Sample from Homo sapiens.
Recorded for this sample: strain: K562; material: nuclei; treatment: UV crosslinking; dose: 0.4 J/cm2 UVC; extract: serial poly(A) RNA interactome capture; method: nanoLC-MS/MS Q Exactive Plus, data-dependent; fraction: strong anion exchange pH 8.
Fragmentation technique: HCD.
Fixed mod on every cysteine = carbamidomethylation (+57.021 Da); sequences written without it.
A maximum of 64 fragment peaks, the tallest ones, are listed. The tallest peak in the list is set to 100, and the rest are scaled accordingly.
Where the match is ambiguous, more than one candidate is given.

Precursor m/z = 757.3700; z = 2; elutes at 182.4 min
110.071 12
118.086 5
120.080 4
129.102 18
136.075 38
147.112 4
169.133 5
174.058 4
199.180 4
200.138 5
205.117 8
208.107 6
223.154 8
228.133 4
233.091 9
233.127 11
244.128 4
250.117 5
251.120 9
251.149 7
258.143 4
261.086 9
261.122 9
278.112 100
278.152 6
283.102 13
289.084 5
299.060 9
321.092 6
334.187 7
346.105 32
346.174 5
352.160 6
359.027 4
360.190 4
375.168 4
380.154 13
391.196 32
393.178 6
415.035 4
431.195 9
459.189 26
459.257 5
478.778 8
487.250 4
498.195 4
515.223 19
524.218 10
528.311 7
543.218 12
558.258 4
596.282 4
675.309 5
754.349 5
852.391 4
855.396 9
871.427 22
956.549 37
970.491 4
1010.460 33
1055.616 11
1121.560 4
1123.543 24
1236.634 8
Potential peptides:
  YNILGTNTIMDKM - secure
Molecular formula: C65H108N16O21S2 | Mass error: -4.1 ppm | Share of listed intensity explained: 43% | Bonds covered: 7 of 12 | Protein: Heterogeneous nuclear ribonucleoprotein U (HNRNPU, Q00839) | Organism: Homo sapiens | Residues whose order the peaks leave open: Y1-N2, G5-T6, N7-I9, K12-M13
Labelled peaks: 278.152 [y2 +KM] | 393.178 [y3 +D] | 524.218 [y4 +M] | 852.391 [y7 +NTI] | 1010.460 [y9 +GT] | 1123.543 [y10 +L] | 1236.634 [y11 +I] | 278.112 [b2 +YN] | 391.196 [b3 +I] | 1121.560 [b10] | 261.122 [y2-NH3] | 375.168 [y3-H2O] | 261.086 [b2-NH3] | 487.250 [b4-NH3] | 250.117 [a2] | 200.138 [int. NI-CO] | 228.133 [int. NI] | 244.128 [int. DK] | 136.075 [immonium Y]